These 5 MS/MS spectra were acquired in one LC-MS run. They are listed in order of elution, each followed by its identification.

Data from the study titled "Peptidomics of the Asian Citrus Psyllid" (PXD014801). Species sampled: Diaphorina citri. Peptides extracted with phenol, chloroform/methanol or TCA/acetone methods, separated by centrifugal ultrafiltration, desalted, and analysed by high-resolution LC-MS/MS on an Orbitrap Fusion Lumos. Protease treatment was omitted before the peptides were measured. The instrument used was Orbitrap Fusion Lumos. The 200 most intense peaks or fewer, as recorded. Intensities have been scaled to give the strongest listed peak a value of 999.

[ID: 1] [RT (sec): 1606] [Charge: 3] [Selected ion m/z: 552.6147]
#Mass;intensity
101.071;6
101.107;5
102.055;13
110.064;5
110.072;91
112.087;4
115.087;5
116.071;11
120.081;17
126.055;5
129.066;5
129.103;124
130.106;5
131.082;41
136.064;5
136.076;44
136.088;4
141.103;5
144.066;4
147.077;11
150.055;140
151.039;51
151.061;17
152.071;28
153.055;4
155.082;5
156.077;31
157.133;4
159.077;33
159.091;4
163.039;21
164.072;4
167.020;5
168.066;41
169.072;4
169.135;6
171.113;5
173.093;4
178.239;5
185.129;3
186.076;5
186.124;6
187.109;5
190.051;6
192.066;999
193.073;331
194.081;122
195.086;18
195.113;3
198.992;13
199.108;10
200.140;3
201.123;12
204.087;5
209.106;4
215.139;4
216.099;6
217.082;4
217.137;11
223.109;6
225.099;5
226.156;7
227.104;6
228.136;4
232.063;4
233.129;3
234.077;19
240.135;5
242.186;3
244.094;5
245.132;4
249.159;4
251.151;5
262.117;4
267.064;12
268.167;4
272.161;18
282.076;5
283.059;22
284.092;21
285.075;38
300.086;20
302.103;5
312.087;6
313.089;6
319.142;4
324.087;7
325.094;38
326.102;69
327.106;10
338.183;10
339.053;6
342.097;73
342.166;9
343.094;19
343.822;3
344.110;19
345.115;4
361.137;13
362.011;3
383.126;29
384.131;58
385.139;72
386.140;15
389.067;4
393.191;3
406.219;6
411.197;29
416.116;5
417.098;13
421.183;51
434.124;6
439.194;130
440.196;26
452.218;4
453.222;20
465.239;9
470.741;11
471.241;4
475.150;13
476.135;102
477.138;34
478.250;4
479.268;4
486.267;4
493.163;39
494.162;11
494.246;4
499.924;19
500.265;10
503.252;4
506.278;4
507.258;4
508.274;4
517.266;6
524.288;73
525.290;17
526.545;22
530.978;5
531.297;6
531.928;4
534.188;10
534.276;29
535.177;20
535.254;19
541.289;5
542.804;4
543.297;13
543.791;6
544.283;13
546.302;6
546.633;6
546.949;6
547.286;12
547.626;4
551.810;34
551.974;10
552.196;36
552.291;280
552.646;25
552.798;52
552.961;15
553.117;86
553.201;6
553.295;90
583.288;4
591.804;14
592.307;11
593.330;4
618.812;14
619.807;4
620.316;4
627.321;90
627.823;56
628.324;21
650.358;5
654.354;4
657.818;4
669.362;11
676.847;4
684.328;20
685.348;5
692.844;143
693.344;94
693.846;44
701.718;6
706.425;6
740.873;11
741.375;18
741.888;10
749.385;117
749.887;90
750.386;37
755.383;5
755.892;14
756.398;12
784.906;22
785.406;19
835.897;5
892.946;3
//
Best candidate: SALMALEERRQSHQ - 0.99
Theoretical neutral mass: 1654.8209 Da | Precursor error: +0.8 ppm | Matched intensity: 20%
Assigned peaks: y1 at 147.077; y6 2+ at 406.219; y7 2+ at 470.741; y9 2+ at 591.804; y10 2+ at 627.321; y11 2+ at 692.844; y12 2+ at 749.385; y12 3+ at 499.924; y13 2+ at 784.906; b2 at 159.077; b3 at 272.161; b13 2+ at 755.383; y1-H2O at 129.066; y9-NH3 2+ at 583.288; y10-NH3 2+ at 618.812; y11-NH3 2+ at 684.328; y12-NH3 2+ at 740.873; a2 at 131.082; imm. Q at 101.071; imm. E at 102.055; imm. H at 110.072; imm. R-NH3 at 112.087; y7 2+ iso1 at 471.241; y9 2+ iso1 at 592.307; y10 2+ iso1 at 627.823; y10 2+ iso2 at 628.324; y11 2+ iso1 at 693.344; y11 2+ iso2 at 693.846; y12-NH3 2+ iso1 at 741.375; y12 2+ iso1 at 749.887; y12 2+ iso2 at 750.386; y13 2+ iso1 at 785.406

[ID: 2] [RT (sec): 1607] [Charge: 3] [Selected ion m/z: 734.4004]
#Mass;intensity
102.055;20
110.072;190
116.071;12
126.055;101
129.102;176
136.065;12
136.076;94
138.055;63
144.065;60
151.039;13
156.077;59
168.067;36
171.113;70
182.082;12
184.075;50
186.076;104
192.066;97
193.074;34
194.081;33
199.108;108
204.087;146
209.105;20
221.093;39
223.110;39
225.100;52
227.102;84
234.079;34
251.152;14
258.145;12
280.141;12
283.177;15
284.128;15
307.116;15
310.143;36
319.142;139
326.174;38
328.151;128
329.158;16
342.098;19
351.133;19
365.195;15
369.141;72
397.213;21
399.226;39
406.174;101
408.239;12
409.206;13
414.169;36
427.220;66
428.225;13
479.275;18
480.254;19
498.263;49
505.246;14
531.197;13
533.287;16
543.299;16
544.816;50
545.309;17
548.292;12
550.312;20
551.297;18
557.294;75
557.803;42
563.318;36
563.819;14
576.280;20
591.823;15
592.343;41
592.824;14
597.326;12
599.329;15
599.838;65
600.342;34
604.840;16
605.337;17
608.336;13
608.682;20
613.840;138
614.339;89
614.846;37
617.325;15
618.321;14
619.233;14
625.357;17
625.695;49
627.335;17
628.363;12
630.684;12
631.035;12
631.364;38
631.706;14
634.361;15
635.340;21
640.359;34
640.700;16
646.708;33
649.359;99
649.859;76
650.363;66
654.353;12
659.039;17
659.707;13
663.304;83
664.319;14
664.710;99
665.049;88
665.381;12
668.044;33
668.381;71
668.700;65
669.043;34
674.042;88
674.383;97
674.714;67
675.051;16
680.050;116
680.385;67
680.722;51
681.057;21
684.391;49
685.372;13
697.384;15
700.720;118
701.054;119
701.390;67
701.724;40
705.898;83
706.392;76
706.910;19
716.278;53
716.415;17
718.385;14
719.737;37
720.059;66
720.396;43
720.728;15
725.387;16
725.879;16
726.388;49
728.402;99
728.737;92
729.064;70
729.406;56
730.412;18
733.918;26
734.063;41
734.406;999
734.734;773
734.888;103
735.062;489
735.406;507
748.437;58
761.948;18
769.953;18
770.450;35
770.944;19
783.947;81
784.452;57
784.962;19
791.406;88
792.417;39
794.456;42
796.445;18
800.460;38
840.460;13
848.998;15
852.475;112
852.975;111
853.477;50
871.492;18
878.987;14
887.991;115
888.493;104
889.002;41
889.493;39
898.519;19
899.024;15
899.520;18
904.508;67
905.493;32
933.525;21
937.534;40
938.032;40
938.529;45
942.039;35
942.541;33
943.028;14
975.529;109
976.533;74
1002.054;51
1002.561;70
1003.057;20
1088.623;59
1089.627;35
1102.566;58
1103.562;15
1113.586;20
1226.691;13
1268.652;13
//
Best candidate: TPEVAHAKAAHLALKSAVSHY - 0.99
Theoretical neutral mass: 2200.1753 Da | Precursor error: +1.9 ppm | Matched intensity: 60% | Protein match: RNA-binding protein 14-like (LOC103514029, A0A3Q0J847) | Position in protein: 185-205
Assigned peaks: y1 at 182.082; y2 at 319.142; y3 at 406.174; y4 at 505.246; y5 at 576.280; y6 at 663.304; y7 at 791.406; y8 at 904.508; y9 at 975.529; y10 at 1088.623; y10 2+ at 544.816; y13 2+ at 684.391; y14 2+ at 748.437; y15 2+ at 783.947; y16 2+ at 852.475; y17 2+ at 887.991; y18 2+ at 937.534; y18 3+ at 625.357; y19 2+ at 1002.054; y20 3+ at 700.720; b2 at 199.108; b3 at 328.151; b4 at 427.220; b5 at 498.263; b9 at 905.493; b11 at 1113.586; b11 2+ at 557.294; b12 at 1226.691; b12 2+ at 613.840; b13 2+ at 649.359; b14 2+ at 705.898; b15 2+ at 769.953; b17 2+ at 848.998; b18 2+ at 898.519; b19 2+ at 942.039; y17-H2O 2+ at 878.987; b3-H2O at 310.143; b4-H2O at 409.206; b5-H2O at 480.254; b11-H2O 2+ at 548.292; b12-H2O 2+ at 604.840; b12-NH3 2+ at 605.337; b13-H2O 2+ at 640.359; b14-NH3 2+ at 697.384; b17-NH3 2+ at 840.460; b19-NH3 2+ at 933.525; a2 at 171.113; a4 at 399.226; precursor-H2O 3+ at 728.402; precursor 3+ at 734.406; internal-AH at 209.105; internal-SH at 225.100; internal-PE at 227.102; internal-HL at 251.152; internal-SAV at 258.145; internal-AHA at 280.141; internal-PEV at 326.174; internal-PEVA at 397.213; internal-AHAK at 408.239; imm. E at 102.055; imm. H at 110.072; imm. Y at 136.076; b3 iso1 at 329.158; b4 iso1 at 428.225; b12 2+ iso1 at 614.339; b12 2+ iso2 at 614.846; b13 2+ iso1 at 649.859; b13 2+ iso2 at 650.363; y20 3+ iso1 at 701.054; y20 3+ iso2 at 701.390; y20 3+ iso3 at 701.724; precursor-H2O 3+ iso1 at 728.737; precursor 3+ iso1 at 734.734; precursor 3+ iso2 at 735.062; y15 2+ iso1 at 784.452; y16 2+ iso1 at 852.975; y16 2+ iso2 at 853.477; y17 2+ iso1 at 888.493; y17 2+ iso2 at 889.002; b18 2+ iso1 at 899.024; b18 2+ iso2 at 899.520; y18 2+ iso1 at 938.032; y18 2+ iso2 at 938.529; b19 2+ iso1 at 942.541; y9 iso1 at 976.533; y19 2+ iso1 at 1002.561; y19 2+ iso2 at 1003.057; y10 iso1 at 1089.627

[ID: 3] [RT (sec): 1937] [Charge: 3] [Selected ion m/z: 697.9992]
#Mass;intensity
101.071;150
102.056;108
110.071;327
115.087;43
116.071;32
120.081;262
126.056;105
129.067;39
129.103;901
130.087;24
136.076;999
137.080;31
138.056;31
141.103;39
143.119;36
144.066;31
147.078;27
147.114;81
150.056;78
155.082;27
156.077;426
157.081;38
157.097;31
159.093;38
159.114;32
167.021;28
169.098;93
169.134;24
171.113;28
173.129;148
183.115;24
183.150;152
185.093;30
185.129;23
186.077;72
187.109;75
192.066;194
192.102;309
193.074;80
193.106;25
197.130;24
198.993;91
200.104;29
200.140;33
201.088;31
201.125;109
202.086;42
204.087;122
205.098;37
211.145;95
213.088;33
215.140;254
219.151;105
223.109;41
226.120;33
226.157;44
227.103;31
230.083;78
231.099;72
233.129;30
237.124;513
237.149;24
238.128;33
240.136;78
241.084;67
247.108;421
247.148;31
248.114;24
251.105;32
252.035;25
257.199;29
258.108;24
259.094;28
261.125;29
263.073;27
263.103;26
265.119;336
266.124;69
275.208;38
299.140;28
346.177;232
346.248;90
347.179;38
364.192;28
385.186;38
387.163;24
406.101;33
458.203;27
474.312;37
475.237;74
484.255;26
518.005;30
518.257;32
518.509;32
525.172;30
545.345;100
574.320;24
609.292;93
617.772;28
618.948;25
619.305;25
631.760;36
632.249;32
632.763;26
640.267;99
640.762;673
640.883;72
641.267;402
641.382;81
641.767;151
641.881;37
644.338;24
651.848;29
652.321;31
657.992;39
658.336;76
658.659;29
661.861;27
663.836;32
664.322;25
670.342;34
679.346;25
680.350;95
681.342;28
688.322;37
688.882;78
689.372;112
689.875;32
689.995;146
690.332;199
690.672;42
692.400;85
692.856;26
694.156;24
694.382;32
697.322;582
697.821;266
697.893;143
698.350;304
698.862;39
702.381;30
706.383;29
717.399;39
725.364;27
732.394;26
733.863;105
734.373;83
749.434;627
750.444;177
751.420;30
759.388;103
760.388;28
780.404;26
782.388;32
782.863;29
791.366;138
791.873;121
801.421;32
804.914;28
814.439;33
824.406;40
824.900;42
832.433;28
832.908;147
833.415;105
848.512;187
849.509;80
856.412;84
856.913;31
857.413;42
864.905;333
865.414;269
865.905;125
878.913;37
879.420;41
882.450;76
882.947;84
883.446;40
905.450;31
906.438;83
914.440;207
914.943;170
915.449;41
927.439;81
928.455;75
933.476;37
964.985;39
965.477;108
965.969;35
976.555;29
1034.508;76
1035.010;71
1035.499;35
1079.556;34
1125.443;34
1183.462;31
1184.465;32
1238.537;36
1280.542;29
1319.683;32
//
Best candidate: YTVFDM[Oxidation]DNNQVGFAQAKK - 0.99
Theoretical neutral mass: 2090.9731 Da | Precursor error: +1.3 ppm | Matched intensity: 42% | Protein match: Lysosomal aspartic protease-like (LOC103508123, A0A3Q0IQP8) | Position in protein: 174-191
Assigned peaks: y1 at 147.114; y2 at 275.208; y3 at 346.248; y4 at 474.312; y5 at 545.345; y6 at 692.400; y7 at 749.434; y8 at 848.512; y9 at 976.555; y12 at 1319.683; y13 2+ at 733.863; y14 2+ at 791.366; y15 2+ at 864.905; y16 2+ at 914.440; y17 2+ at 964.985; b2 at 265.119; b3 at 364.192; y1-H2O at 129.103; y1-NH3 at 130.087; y2-H2O at 257.199; y7-NH3 at 732.394; y14-NH3 2+ at 782.863; y15-CH4SO 2+ at 832.908; y15-NH3 2+ at 856.412; y16-CH4SO 2+ at 882.450; y16-H2O 2+ at 905.450; b2-H2O at 247.108; b3-H2O at 346.177; a2 at 237.124; internal-FDM[Oxidation]D at 525.172; imm. Q at 101.071; imm. F at 120.081; imm. Y at 136.076; imm. Y iso1 at 137.080; a2 iso1 at 238.128; b2-H2O iso1 at 248.114; b2 iso1 at 266.124; b3-H2O iso1 at 347.179; y7 iso1 at 750.444; y14 2+ iso1 at 791.873; y15-CH4SO 2+ iso1 at 833.415; y8 iso1 at 849.509; y15-NH3 2+ iso1 at 856.913; y15-NH3 2+ iso2 at 857.413; y15 2+ iso1 at 865.414; y16-CH4SO 2+ iso1 at 882.947; y16-CH4SO 2+ iso2 at 883.446; y16 2+ iso1 at 914.943; y16 2+ iso2 at 915.449

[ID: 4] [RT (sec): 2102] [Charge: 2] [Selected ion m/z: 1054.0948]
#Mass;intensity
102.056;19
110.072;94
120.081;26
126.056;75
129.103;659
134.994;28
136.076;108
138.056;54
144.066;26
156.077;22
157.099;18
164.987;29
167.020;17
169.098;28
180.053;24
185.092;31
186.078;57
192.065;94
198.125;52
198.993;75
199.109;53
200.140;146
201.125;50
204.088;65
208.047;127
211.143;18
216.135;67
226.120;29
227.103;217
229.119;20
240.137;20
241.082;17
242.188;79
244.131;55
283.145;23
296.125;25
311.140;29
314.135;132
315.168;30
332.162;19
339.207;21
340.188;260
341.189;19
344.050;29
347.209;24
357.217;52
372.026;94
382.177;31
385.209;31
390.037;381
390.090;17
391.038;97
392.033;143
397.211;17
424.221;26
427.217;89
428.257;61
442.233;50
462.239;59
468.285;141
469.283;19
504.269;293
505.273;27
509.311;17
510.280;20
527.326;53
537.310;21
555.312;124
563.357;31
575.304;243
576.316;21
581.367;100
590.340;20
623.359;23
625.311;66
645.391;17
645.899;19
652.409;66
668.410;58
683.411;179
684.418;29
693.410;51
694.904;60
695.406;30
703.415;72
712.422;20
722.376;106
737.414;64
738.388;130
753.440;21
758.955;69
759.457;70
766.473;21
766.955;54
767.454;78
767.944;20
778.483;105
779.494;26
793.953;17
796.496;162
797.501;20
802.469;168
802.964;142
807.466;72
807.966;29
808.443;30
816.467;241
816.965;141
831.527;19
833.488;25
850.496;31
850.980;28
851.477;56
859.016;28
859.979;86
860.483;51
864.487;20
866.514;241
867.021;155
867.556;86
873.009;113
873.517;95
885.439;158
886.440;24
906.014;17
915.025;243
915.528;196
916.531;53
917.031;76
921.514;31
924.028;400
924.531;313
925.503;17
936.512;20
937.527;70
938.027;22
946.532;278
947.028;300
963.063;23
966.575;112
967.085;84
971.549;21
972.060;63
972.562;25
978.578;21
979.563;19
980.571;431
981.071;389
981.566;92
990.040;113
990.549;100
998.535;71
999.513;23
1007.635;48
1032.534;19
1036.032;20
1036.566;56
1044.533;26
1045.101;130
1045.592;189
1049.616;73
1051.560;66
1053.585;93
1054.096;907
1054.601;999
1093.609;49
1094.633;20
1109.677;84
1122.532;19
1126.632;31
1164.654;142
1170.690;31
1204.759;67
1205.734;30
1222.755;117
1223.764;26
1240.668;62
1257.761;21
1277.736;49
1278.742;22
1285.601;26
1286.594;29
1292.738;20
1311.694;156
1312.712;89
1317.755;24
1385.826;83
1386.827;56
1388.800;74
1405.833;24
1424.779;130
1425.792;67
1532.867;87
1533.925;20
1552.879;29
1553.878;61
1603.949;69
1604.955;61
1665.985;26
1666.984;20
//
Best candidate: KSPELKIANKIYFAKDIE - 0.99
Theoretical neutral mass: 2106.1725 Da | Precursor error: +1.2 ppm | Matched intensity: 64% | Protein match: Serine protease inhibitor 3/4 isoform X1 (LOC103518206, A0A3Q0JCE8) | Position in protein: 64-81
Assigned peaks: y4 at 504.269; y5 at 575.304; y6 at 722.376; y7 at 885.439; y8 at 998.535; y9 at 1126.632; y10 at 1240.668; y11 at 1311.694; y12 at 1424.779; y13 at 1552.879; y14 at 1665.985; y14 2+ at 833.488; y16 2+ at 946.532; y17 2+ at 990.040; b2 at 216.135; b4 at 442.233; b5 at 555.312; b6 at 683.411; b7 at 796.496; b10 at 1109.677; b11 at 1222.755; b12 at 1385.826; b12 2+ at 693.410; b13 at 1532.867; b13 2+ at 766.955; b14 at 1603.949; b14 2+ at 802.469; b15 2+ at 866.514; b16 2+ at 924.028; b17 2+ at 980.571; y13-H2O 2+ at 767.944; y16-H2O 2+ at 937.527; b2-H2O at 198.125; b2-NH3 at 199.109; b4-H2O at 424.221; b5-H2O at 537.310; b7-H2O at 778.483; b8-NH3 at 850.496; b11-H2O at 1204.759; b11-NH3 at 1205.734; b14-NH3 2+ at 793.953; b16-H2O 2+ at 915.025; b17-H2O 2+ at 971.549; b17-NH3 2+ at 972.060; precursor-H2O 2+ at 1045.101; precursor-NH3 2+ at 1045.592; precursor 2+ at 1054.096; internal-SP-CO at 157.099; internal-SP at 185.092; internal-AK at 200.140; internal-DI-CO at 201.125; internal-PE at 227.103; internal-DI at 229.119; internal-LK at 242.188; internal-KD at 244.131; internal-YF-CO at 283.145; internal-SPE-H2O at 296.125; internal-YF at 311.140; internal-SPE at 314.135; internal-AKD at 315.168; internal-PEL at 340.188; internal-FAK at 347.209; internal-KDI at 357.217; internal-YFA at 382.177; internal-FAKD at 462.239; internal-PELK at 468.285; internal-PELKI at 581.367; internal-PELKIA at 652.409; imm. E at 102.056; imm. F at 120.081; imm. Y at 136.076; internal-PEL iso1 at 341.189; y4 iso1 at 505.273; b6 iso1 at 684.418; b13 2+ iso1 at 767.454; b7 iso1 at 797.501; b14 2+ iso1 at 802.964; b15 2+ iso1 at 867.021; y7 iso1 at 886.440; b16-H2O 2+ iso1 at 915.528; b16 2+ iso1 at 924.531; y16-H2O 2+ iso1 at 938.027; y16 2+ iso1 at 947.028; b17-NH3 2+ iso1 at 972.562; b17 2+ iso1 at 981.071; b17 2+ iso2 at 981.566; y17 2+ iso1 at 990.549; precursor 2+ iso1 at 1054.601; b11 iso1 at 1223.764; b12 iso1 at 1386.827; y12 iso1 at 1425.792; b14 iso1 at 1604.955; y14 iso1 at 1666.984

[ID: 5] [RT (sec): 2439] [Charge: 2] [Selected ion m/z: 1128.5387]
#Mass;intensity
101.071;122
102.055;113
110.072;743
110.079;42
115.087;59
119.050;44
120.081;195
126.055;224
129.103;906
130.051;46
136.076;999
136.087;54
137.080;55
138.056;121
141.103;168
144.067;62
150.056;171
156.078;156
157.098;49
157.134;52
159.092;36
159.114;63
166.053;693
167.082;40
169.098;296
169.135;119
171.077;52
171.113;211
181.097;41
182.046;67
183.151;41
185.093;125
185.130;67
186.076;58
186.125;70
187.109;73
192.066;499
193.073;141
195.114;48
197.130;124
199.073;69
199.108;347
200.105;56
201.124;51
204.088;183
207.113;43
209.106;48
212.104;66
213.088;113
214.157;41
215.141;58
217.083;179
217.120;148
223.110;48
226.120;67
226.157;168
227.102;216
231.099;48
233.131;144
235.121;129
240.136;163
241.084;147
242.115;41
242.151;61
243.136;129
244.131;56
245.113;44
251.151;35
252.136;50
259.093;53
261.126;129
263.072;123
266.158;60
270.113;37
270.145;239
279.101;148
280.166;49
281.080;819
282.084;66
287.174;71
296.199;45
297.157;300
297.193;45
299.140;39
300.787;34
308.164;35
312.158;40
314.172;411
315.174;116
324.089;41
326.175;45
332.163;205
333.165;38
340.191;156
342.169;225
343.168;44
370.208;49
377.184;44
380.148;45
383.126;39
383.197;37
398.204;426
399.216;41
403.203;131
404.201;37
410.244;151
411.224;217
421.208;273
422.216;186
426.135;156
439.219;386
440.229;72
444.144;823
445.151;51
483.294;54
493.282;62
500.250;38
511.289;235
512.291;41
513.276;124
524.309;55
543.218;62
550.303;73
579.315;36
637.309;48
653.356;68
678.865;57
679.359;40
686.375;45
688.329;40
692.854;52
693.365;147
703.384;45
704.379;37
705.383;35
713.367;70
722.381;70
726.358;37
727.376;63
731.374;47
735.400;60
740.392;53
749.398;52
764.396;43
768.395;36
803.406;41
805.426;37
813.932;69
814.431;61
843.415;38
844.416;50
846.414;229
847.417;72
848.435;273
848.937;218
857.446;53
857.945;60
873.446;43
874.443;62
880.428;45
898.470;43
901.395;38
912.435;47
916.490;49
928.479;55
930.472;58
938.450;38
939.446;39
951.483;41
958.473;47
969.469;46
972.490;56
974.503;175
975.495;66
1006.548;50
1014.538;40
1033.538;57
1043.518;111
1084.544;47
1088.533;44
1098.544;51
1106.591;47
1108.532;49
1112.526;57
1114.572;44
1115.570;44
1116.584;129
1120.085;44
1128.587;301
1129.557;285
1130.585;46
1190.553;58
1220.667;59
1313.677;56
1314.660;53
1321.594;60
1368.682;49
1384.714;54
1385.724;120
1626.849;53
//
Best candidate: TPAQLGYDKPELALESVYDM[Oxidation] - 0.99
Theoretical neutral mass: 2255.0668 Da | Precursor error: -1.7 ppm | Matched intensity: 39% | Protein match: Cytochrome c oxidase subunit 5A, mitochondrial (LOC103510081, A0A1S4ECN5) | Position in protein: 137-156
Assigned peaks: y1 at 166.053; y2 at 281.080; y3 at 444.144; y4 at 543.218; b2 at 199.108; b3 at 270.145; b4 at 398.204; b5 at 511.289; b7 at 731.374; b9 at 974.503; b12 at 1313.677; b13 at 1384.714; b13 2+ at 692.854; b14 2+ at 749.398; b15 at 1626.849; b15 2+ at 813.932; b16 2+ at 857.446; y2-CH4SO at 217.083; y2-H2O at 263.072; y3-CH4SO at 380.148; y3-H2O at 426.135; b2-H2O at 181.097; b3-H2O at 252.136; b5-H2O at 493.282; b6-H2O at 550.303; b7-H2O at 713.367; b14-H2O 2+ at 740.392; b16-H2O 2+ at 848.435; b17-NH3 2+ at 898.470; a2 at 171.113; a3 at 242.151; a4 at 370.208; a5 at 483.294; a7 at 703.384; internal-PAQ at 297.157; internal-ELA at 314.172; internal-PAQL at 410.244; internal-PELA at 411.224; internal-PELAL at 524.309; internal-PELALE at 653.356; imm. Q at 101.071; imm. E at 102.055; imm. Y at 136.076; imm. Y iso1 at 137.080; y2 iso1 at 282.084; internal-ELA iso1 at 315.174; y3 iso1 at 445.151; b5 iso1 at 512.291; b15 2+ iso1 at 814.431; b16-H2O 2+ iso1 at 848.937; b16 2+ iso1 at 857.945